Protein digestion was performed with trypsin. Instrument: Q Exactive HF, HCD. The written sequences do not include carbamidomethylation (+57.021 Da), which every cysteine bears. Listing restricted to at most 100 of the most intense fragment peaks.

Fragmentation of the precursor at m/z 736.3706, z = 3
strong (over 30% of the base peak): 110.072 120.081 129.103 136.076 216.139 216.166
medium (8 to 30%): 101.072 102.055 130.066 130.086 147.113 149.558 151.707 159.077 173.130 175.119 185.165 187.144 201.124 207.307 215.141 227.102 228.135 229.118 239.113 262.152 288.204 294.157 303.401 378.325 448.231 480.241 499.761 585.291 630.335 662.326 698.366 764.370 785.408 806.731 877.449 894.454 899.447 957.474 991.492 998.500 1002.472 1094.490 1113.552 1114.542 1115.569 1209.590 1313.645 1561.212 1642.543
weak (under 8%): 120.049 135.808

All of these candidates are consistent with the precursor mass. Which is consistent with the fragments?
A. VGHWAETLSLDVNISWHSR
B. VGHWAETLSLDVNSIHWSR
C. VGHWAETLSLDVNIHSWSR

Option B. Looking at matched b and y ions, we get 14 for A, 16 for B and 14 for C.

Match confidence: 99%
Ions assigned:
ion	m/z
y1	175.119
y2	262.152
y3	448.231
y4	585.291
y5	698.366
y6	785.408
y7	899.447
y8	998.500
y8(2+)	499.761
y9	1113.552
y11	1313.645
y16(2+)	957.474
b3	294.157
b4	480.241
b8	894.454
b11	1209.590
a2	129.103
Imm-E	102.055
Imm-H	110.072